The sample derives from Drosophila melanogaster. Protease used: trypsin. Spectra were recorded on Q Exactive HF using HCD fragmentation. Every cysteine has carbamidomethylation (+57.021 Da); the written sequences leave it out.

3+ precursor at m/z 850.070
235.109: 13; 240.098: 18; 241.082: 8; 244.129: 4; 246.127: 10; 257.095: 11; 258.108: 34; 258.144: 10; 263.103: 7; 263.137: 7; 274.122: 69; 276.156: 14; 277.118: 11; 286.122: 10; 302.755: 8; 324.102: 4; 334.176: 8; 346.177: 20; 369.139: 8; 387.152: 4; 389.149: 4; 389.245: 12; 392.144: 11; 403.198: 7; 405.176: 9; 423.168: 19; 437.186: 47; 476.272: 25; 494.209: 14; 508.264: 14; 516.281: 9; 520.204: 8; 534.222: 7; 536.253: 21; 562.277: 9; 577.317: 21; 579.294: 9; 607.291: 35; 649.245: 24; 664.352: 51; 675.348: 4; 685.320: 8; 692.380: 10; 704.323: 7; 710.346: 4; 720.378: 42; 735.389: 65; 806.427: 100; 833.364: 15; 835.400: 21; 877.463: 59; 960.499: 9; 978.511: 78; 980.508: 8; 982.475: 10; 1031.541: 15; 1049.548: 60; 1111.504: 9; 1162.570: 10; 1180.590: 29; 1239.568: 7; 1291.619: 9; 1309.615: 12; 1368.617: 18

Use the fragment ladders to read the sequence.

The uncharged mass of the precursor at m/z 850.070 (3+) is 2547.188 Da.

The y-ion series, read from the C-terminus, with a start of 19.018 (water plus a proton):
y2 276.156: +257.138 = perhaps E + K, or R + T (order unknown)
y3 389.245: +113.089 = L/I
y4 476.272: +87.027 = S
y5 577.317: +101.045 = T
y6 664.352: +87.035 = S
y7 735.389: +71.037 = A
y8 806.427: +71.038 = A
y9 877.463: +71.036 = A
y10 978.511: +101.048 = T
y11 1049.548: +71.037 = A
y12 1180.590: +131.042 = M
Remaining mass between the last y ion and MH+: 1367.61 = a gap of unknown composition

In the b series, reading runs from the N-terminus and begins at a proton (1.007):
b2 274.122: +273.115 = perhaps C(+57.02) + L/I, or S + W (order unknown)
b3 437.186: +163.064 = Y
b4 536.253: +99.067 = V
b5 607.291: +71.038 = A
b6 720.378: +113.087 = L/I
b7 835.400: +115.022 = D
b8 982.475: +147.075 = F
b9 1111.504: +129.029 = E
b10 1239.568: +128.064 = Q
b11 1368.617: +129.049 = E

The steps fix (273.115 Da)YVALDFEQEMATAAASTSL(257.138 Da), where a mass stands for residues that they leave open. L = Leu or Ile.

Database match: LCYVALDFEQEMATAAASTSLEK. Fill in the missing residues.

LC[+57.0215] weighs 273.115, for the gap of 273.115.
EK weighs 257.138, for the gap of 257.138.
Calculated mass 2547.187 Da; observed 2547.188 Da.

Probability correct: 0.99
Annotated peaks: y2 +EK (276.156); y3 +L (389.245); y4 +S (476.272); y5 +T (577.317); y6 +S (664.352); y7 +A (735.389); y8 +A (806.427); y9 +A (877.463); y10 +T (978.511); y11 +A (1049.548); y12 +M (1180.590); b2 +LC (274.122); b3 +Y (437.186); b4 +V (536.253); b5 +A (607.291); b6 +L (720.378); b7 +D (835.400); b8 +F (982.475); b9 +E (1111.504); b10 +Q (1239.568); b11 +E (1368.617); y2-H2O (258.144); y10-H2O (960.499); y11-H2O (1031.541); y12-H2O (1162.570); y13-H2O (1291.619); y14-H2O^2 (710.346); a2 (246.127); a5 (579.294); a6 (692.380); DF-CO internal (235.109); EQ-H2O internal (240.098); ATA internal (244.129); EQ internal (258.108); DF internal (263.103); YV internal (263.137); FE internal (277.118); CY internal (324.102); YVA internal (334.176); EQE-H2O internal (369.139); EQE internal (387.152); QEM internal (389.149); DFE internal (392.144); FEQ internal (405.176); CYV internal (423.168); CYVA internal (494.209); DFEQ internal (520.204); FEQE internal (534.222)